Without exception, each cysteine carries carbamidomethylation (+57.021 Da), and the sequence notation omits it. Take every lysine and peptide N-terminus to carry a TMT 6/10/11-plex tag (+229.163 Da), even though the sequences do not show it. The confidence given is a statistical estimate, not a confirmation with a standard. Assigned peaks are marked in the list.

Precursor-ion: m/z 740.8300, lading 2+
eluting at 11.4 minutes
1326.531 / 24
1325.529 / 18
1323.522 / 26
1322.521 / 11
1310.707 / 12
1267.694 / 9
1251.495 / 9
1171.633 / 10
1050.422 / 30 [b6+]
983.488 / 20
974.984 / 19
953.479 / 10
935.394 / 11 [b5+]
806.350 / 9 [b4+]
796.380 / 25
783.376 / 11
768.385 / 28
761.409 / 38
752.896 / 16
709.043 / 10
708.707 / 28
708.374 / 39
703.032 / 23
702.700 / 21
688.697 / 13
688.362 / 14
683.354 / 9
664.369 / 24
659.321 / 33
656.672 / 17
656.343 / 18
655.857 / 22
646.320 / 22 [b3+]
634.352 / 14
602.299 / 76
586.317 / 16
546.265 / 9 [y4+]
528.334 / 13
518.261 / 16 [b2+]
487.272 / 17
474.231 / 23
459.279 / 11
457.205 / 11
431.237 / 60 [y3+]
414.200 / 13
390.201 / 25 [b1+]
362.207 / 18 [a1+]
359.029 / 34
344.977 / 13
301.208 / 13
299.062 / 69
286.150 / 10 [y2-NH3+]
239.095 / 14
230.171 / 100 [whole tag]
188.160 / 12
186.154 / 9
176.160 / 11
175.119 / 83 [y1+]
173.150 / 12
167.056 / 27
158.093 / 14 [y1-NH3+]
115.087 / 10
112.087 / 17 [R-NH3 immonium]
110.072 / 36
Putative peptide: CQQCEDQQR
Probability correct: 99%
PTMs: only the fixed ones; Calculated mass: 1479.6398 Da; Mass error: +3.8 ppm; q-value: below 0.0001; Species: Mus musculus; Observed mass: 1479.645 Da

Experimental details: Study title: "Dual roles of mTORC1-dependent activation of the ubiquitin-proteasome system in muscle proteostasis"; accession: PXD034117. Species: Mus musculus. Recorded for this sample: material: skeletal muscle. Digestion: trypsin. Acquisition was done on Q Exactive HF.